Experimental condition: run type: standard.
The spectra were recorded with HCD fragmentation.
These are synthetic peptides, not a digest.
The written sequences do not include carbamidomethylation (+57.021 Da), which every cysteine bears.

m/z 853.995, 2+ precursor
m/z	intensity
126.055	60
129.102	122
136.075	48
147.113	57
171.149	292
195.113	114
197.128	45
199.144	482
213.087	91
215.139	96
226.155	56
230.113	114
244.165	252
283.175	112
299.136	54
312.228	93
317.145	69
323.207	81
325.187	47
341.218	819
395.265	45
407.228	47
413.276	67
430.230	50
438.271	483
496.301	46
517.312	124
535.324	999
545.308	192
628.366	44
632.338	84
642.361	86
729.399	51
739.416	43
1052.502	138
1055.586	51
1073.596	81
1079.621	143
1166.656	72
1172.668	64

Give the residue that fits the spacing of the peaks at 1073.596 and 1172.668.
The difference is 99.072, which corresponds to valine (V), residue mass 99.068.

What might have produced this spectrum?
* VVITQSPGKYVPPPPK (99%)

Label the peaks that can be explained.
129.102 y1-H2O, 136.075 imm(Y), 147.113 y1, 171.149 a2, 195.113 internal-PP, 197.128 internal-VP, 199.144 b2, 215.139 internal-IT, 226.155 y2-H2O, 230.113 internal-TQ, 244.165 y2, 283.175 internal-PGK, 299.136 internal-TQS-H2O, 312.228 b3, 317.145 internal-TQS, 323.207 y3-H2O, 341.218 y3, 395.265 b4-H2O, 413.276 b4, 430.230 internal-ITQS, 438.271 y4, 535.324 y5, 545.308 internal-PGKYV, 628.366 b6, 642.361 internal-PGKYVP, 1055.586 b10-H2O, 1073.596 b10, 1079.621 y10, 1166.656 y11, 1172.668 b11